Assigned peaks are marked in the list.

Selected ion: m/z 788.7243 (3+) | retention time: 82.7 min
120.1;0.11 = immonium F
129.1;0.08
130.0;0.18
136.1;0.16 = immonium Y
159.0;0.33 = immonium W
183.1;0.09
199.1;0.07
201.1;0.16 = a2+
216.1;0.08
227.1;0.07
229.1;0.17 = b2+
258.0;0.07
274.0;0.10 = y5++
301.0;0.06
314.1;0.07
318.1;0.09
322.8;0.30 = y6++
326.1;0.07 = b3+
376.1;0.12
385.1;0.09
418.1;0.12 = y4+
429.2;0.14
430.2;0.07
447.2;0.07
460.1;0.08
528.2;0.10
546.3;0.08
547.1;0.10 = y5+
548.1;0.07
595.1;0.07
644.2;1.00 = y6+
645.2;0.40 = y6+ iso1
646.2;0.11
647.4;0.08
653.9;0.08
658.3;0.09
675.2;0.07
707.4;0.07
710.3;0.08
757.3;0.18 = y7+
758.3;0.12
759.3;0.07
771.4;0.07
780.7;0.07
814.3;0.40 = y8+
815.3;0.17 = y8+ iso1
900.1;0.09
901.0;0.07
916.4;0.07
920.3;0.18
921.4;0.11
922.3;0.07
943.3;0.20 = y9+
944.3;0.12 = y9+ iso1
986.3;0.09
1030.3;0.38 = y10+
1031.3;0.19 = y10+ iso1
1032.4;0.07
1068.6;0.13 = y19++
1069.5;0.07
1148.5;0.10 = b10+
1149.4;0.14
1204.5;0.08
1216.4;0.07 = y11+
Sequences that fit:
  IDPLDKGFVYWSEGLPEEGGR, probability 99%
Mods: none; Elemental formula: C108H158N26O34; Theoretical neutral mass: 2363.1434 Da; Precursor mass error: +3.3 ppm; Intensity explained: 57%; Bond coverage: 10 of 20; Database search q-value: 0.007; Protein match: Uncharacterized protein (A0A913XT98); Residues: 32-52; Measured neutral mass: 2363.151 Da

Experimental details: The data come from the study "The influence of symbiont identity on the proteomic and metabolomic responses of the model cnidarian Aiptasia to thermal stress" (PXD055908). Source species: Exaiptasia diaphana. Host fraction separated from symbionts by centrifugation, freeze-dried; proteins from metabolite-extraction pellet by filter-aided prep (SDC, reduction, alkylation, trypsin), C18 desalting; nanoLC C18 gradient, Orbitrap Fusion Lumos DDA top-20 HCD, ion-trap MS2. The sample: material: host tissue fraction (symbionts removed). Enzyme used for proteolysis: trypsin. Fragmentation by HCD; spectra measured on Orbitrap Fusion Lumos. Fragment masses are of low resolution, good to about 0.5 m/z.